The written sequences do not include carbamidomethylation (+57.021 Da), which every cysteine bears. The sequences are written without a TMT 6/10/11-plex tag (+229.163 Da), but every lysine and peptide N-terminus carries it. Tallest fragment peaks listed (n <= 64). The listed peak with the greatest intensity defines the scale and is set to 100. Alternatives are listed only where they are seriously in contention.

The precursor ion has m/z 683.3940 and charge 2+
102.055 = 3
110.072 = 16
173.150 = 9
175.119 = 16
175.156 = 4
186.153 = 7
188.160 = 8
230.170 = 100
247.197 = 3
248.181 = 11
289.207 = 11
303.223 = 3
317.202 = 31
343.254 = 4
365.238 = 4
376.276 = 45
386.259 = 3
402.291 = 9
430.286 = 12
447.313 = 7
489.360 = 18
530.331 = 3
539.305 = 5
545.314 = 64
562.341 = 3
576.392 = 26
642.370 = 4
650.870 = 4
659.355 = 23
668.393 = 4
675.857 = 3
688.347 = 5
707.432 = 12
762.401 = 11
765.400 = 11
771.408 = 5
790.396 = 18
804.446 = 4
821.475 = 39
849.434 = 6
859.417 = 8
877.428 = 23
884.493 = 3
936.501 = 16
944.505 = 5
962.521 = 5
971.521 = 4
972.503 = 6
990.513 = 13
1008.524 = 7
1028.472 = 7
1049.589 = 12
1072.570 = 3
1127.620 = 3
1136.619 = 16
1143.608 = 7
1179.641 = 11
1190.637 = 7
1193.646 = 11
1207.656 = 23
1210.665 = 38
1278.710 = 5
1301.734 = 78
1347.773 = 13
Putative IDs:
- SLDNMSLK	99%
Formula: C53[13C]8H106N12[15N]2O18S; Order taken from the database: none
Assigned peaks:
102.055 = 3 (?)
110.072 = 16 (?)
173.150 = 9 (?)
175.119 = 16 (?)
175.156 = 4 (?)
186.153 = 7 (?)
188.160 = 8 (?)
230.170 = 100 (tag ion)
247.197 = 3 (?)
248.181 = 11 (?)
289.207 = 11 (a1)
303.223 = 3 (?)
317.202 = 31 (b1)
343.254 = 4 (?)
365.238 = 4 (?)
376.276 = 45 (y1)
386.259 = 3 (?)
402.291 = 9 (a2)
430.286 = 12 (b2)
447.313 = 7 (?)
489.360 = 18 (y2)
530.331 = 3 (?)
539.305 = 5 (?)
545.314 = 64 (b3)
562.341 = 3 (?)
576.392 = 26 (y3)
642.370 = 4 (?)
650.870 = 4 (?)
659.355 = 23 (b4)
668.393 = 4 (?)
675.857 = 3 (?)
688.347 = 5 (?)
707.432 = 12 (y4)
762.401 = 11 (a5)
765.400 = 11 (?)
771.408 = 5 (?)
790.396 = 18 (b5)
804.446 = 4 (y5-NH3)
821.475 = 39 (y5)
849.434 = 6 (a6)
859.417 = 8 (b6-H2O)
877.428 = 23 (b6)
884.493 = 3 (?)
936.501 = 16 (y6)
944.505 = 5 (?)
962.521 = 5 (a7)
971.521 = 4 (?)
972.503 = 6 (b7-H2O)
990.513 = 13 (b7)
1008.524 = 7 (?)
1028.472 = 7 (?)
1049.589 = 12 (y7)
1072.570 = 3 (?)
1127.620 = 3 (?)
1136.619 = 16 (?)
1143.608 = 7 (?)
1179.641 = 11 (?)
1190.637 = 7 (?)
1193.646 = 11 (?)
1207.656 = 23 (?)
1210.665 = 38 (?)
1278.710 = 5 (?)
1301.734 = 78 (?)
1347.773 = 13 (?)

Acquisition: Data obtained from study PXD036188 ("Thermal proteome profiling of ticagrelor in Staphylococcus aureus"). Source species: Staphylococcus aureus. The proteins had been digested by trypsin. Instrument of acquisition: Q Exactive.